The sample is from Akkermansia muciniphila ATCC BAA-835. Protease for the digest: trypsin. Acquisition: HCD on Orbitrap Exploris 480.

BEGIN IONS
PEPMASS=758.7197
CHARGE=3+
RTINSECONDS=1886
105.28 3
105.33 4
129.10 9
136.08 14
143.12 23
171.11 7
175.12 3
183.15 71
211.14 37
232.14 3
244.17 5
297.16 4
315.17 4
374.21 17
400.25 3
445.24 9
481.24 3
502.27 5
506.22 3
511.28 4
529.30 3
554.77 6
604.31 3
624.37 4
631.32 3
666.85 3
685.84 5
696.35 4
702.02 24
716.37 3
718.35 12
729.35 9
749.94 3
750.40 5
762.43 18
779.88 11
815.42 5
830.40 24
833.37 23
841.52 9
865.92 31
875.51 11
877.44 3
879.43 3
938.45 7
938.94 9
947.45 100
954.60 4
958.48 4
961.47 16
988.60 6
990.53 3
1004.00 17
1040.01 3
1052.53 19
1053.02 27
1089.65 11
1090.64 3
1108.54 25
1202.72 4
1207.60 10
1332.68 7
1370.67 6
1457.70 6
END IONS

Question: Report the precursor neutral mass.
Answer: Evaluating 3 × (m/z − 1.00728) gives 2273.137 Da.

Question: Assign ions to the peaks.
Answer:
| m/z | ion |
|---|---|
| 175.12 | y1 +R |
| 232.14 | y2 +G |
| 502.27 | y5 +QAA |
| 631.32 | y6 +E |
| 718.35 | y7 +S |
| 833.37 | y8 +D |
| 961.47 | y9 +K |
| 481.24 | y9++ |
| 1108.54 | y10 +F |
| 554.77 | y10++ |
| 1207.60 | y11 +V |
| 604.31 | y11++ |
| 1370.67 | y12 +Y |
| 685.84 | y12++ |
| 1457.70 | y13 +S |
| 729.35 | y13++ |
| 779.88 | y14++ +T |
| 830.40 | y15++ +T |
| 865.92 | y16++ +A |
| 947.45 | y17++ +Y |
| 1004.00 | y18++ +I |
| 1052.53 | y19++ +P |
| 702.02 | y19+++ |
| 171.11 | b2 +AV |
| 938.45 | y17-H2O++ |
| 938.94 | y17-NH3++ |
| 143.12 | a2 |
| 183.15 | int PI-CO |
| 211.14 | int PI |
| 374.21 | int PIY |
| 445.24 | int PIYA |
| 136.08 | Imm-Y |

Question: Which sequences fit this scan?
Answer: AVPIYATTSYVFKDSEQAAGR
Probability correct: 99%